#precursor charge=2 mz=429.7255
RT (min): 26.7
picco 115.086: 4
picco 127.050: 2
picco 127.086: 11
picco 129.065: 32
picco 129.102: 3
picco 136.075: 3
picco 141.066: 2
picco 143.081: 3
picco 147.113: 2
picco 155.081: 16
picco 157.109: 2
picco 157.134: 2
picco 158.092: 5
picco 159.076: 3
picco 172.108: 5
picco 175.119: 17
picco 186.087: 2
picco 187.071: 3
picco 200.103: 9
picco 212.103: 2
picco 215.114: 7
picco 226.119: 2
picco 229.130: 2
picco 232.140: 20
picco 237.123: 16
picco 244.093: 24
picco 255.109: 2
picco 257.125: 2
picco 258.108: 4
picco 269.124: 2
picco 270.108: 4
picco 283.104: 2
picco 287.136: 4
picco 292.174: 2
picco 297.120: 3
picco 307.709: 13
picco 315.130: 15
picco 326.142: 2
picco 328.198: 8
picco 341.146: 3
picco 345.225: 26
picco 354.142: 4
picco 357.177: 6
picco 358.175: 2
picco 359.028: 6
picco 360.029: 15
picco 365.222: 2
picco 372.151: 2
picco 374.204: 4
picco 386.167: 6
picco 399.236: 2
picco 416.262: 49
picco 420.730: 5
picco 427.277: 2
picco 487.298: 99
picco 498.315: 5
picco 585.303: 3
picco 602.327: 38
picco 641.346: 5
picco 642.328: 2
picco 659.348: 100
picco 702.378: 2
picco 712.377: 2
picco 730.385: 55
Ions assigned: 175.12 is y_1 +R, 232.14 is y_2 +G, 345.23 is y_3 +I, 416.26 is y_4 +A, 487.30 is y_5 +A, 602.33 is y_6 +D, 659.35 is y_7 +G, 730.39 is y_8 +A, 129.07 is b_2 +GA, 200.10 is b_3 +A, 257.13 is b_4 +G, 372.15 is b_5 +D, 157.11 is y_1-H2O, 158.09 is y_1-NH3, 215.11 is y_2-NH3, 328.20 is y_3-NH3, 399.24 is y_4-NH3, 585.30 is y_6-NH3, 712.38 is y_8-H2O, 354.14 is b_5-H2O, 172.11 is a_3, 229.13 is a_4, 115.09 is int(AA-CO), 143.08 is int(AA), 159.08 is int(DA-CO), 187.07 is int(DA), 244.09 is int(AGD), 258.11 is int(DAA), 315.13 is int(AAGD)
Interpretation: GAAGDAAIGR, 99%
Modifications: none | Elemental formula: C34H59N13O13 | Bonds covered: 8 of 9 | Protein: Bifunctional protein PyrR (pyrR, P9WHK3) | Measured neutral mass: 857.436 Da | Residues whose order the peaks leave open: G1-A2

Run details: Origin (species): Mycobacterium tuberculosis H37Rv. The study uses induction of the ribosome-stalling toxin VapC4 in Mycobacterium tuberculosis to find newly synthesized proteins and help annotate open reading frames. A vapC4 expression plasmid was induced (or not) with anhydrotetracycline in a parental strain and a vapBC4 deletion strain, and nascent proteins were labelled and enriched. Digestion protease: trypsin. Data were collected on Orbitrap Eclipse.